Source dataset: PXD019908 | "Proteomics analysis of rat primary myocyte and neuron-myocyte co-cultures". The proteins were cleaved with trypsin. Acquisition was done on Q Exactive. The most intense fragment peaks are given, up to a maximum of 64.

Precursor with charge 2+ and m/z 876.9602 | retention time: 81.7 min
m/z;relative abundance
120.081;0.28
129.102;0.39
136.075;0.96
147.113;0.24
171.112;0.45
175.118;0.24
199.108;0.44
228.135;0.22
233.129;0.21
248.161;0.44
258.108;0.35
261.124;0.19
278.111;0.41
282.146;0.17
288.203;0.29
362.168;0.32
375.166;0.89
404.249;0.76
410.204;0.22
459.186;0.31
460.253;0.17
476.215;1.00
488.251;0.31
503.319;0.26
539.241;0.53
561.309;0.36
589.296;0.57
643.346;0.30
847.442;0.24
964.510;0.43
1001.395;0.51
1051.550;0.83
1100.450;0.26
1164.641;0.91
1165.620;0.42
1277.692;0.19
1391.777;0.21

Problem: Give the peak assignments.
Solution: 129.102: y1-H2O, 136.075: immonium Y, 147.113: y1, 171.112: a2, 199.108: b2, 228.135: internal NI, 233.129: internal PY-CO, 248.161: y2, 261.124: internal PY, 278.111: internal YN, 362.168: b3, 375.166: internal PYN, 404.249: y4, 459.186: b4-NH3, 476.215: b4, 488.251: internal PYNI, 503.319: y5, 589.296: b5, 964.510: y9, 1051.550: y10, 1164.641: y11, 1277.692: y12, 1391.777: y13

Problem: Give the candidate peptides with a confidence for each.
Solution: TPYNILSSPNYVGVTK
Reliability: 99%

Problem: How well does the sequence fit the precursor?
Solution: We calculate m/z 876.9620, so the error is -2.0 ppm.